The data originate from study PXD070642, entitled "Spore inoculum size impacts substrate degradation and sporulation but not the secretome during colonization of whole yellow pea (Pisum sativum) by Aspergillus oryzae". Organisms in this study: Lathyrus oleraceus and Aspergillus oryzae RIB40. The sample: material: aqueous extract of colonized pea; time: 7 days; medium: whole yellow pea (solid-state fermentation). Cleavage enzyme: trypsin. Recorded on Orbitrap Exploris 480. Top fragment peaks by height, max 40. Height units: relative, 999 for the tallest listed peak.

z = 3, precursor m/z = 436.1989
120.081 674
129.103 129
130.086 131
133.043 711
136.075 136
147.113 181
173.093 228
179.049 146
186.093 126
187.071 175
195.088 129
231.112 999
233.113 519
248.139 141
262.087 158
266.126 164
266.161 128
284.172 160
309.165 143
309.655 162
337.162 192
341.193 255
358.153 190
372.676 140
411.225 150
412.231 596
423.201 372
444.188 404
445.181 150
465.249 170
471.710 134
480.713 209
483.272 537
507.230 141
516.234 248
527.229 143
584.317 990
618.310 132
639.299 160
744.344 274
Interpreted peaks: 147.11 [y(1) +K], 284.17 [y(2) +H], 341.19 [y(3) +G], 412.23 [y(4) +A], 483.27 [y(5) +A], 584.32 [y(6) +T], 744.34 [y(7) +C[Carbamidomethyl]], 372.68 [y(7)++], 423.20 [y(8)++ +T], 480.71 [y(9)++ +D], 516.23 [y(10)++ +A], 129.10 [y(1)-H2O], 130.09 [y(1)-NH3], 266.16 [y(2)-H2O], 471.71 [y(9)-H2O++], 507.23 [y(10)-H2O++], 444.19 [b(4)-H2O], 248.14 [a(2)], 173.09 [TA internal], 187.07 [AD internal], 195.09 [GH internal], 262.09 [TC[Carbamidomethyl] internal], 266.13 [AGH internal], 337.16 [AAGH internal], 120.08 [imm. F], 133.04 [imm. C(cam)]
Interpretation: QFADTC[Carbamidomethyl]TAAGHK
How sure: firm, 99%
Molecular formula: C54H83N17O19S
Calculated monoisotopic mass: 1305.5772 Da
Error: -1.8 ppm
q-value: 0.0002
Taxon: Aspergillus oryzae